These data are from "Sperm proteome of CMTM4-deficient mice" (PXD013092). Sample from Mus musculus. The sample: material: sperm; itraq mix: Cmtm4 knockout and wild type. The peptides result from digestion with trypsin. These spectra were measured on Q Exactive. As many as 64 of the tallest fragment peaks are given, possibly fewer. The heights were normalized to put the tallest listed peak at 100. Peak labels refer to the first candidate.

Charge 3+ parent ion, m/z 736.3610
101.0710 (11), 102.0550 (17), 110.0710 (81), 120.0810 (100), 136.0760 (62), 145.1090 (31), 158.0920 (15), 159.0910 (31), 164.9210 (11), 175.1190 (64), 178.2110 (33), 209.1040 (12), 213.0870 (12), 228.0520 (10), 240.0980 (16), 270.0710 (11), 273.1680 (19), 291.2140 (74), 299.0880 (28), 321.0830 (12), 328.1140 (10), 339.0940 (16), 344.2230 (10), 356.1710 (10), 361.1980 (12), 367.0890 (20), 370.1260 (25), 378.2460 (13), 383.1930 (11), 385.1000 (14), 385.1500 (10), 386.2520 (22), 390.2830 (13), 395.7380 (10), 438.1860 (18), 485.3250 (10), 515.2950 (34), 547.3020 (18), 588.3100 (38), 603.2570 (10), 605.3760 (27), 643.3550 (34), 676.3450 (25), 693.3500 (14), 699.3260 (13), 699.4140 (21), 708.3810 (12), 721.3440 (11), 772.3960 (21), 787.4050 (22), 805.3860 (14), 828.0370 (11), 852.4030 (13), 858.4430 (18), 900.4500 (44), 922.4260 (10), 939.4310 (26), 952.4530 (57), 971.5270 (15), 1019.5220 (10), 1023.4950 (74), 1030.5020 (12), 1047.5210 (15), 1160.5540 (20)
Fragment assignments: 120.0810 is imm F, 110.0710 is imm H, 1023.4950 is y8, 175.1190 is y1, 952.4530 is y7, 900.4500 is b6, 643.3550 is b4, 515.2950 is b3, 145.1090 is intact tag, 676.3450 is y5, 386.2520 is b2, 772.3960 is b5, 1160.5540 is y9, 273.1680 is b1, 547.3020 is y4, 102.0550 is imm E, 158.0920 is y1-NH3, 1047.5210 is b7, 805.3860 is y6, 1030.5020 is b7-NH3, 209.1040 is HA internal, 101.0710 is imm Q, 1019.5220 is a7, 356.1710 is FHA internal
Candidate: (itraq4)-QLEQEQFHAFEEMIQR, 99%
Mods: an iTRAQ 4-plex tag on the N-terminus | Calculated monoisotopic mass: 2206.0599 Da | Bond coverage: 13 of 15 | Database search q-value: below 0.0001 | Source protein: STAM-binding protein (Stambp, Q9CQ26) | Residues: 156-171 | Species: Mus musculus | Neutral mass: 2206.061 Da | Stretches of unproven order: M13-Q15